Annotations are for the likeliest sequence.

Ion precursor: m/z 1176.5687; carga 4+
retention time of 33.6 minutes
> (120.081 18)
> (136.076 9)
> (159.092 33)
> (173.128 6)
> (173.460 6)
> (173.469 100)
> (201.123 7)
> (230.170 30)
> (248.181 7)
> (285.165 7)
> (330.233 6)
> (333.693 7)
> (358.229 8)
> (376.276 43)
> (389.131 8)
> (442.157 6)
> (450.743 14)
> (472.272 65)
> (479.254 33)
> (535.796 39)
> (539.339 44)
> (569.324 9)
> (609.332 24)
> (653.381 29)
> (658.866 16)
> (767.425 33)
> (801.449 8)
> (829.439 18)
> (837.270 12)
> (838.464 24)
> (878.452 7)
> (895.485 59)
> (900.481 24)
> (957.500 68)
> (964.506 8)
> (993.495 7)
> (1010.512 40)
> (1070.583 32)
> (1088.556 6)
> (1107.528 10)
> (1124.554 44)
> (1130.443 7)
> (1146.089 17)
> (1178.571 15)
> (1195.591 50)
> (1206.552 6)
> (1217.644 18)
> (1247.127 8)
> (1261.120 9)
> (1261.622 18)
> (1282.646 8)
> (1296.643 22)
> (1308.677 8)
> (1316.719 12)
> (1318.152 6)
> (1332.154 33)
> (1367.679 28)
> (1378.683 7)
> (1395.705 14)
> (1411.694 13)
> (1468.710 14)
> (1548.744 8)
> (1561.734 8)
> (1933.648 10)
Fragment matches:
120.081,F immonium
136.076,Y immonium
159.092,W immonium
173.128,internal SI-CO
201.123,internal SI
230.170,whole tag
330.233,a2
358.229,b2
376.276,y1
389.131,internal SN(+0.98)GE
472.272,b3
539.339,y2
569.324,b4
653.381,y3
767.425,y4
801.449,a6
829.439,b6
838.464,y5
878.452,y6-NH3
895.485,y6
900.481,b7
957.500,b8
1010.512,y7
1070.583,b9
1107.528,y8-NH3
1124.554,y8
1178.571,y9-NH3
1195.591,y9
1217.644,b10
1261.120,b21++
1261.622,b21++ 13C
1296.643,b22++
1308.677,y10
1316.719,b11
1332.154,b23++
1367.679,b24++
1378.683,y11-NH3
1395.705,y11
1468.710,b26++
1561.734,b28++
Call: (+229.16)-GANPPYAGIFVVYDLPDRDC(+57.02)AAAASN(+0.98)GEWSIANN(+0.98)GANNYK(+229.16) (confidence 0.90)
Bonds covered: 26 of 39; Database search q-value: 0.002; Protein: Glucanase (CTHT_0050750, G0SD43); Protein's organism: Chaetomium thermophilum

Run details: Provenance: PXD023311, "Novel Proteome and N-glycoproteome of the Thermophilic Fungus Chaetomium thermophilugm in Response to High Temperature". The biological material was derived from Thermochaetoides thermophila. Protein cleavage by trypsin. MS instrument: Q Exactive Plus | fragmentation: HCD.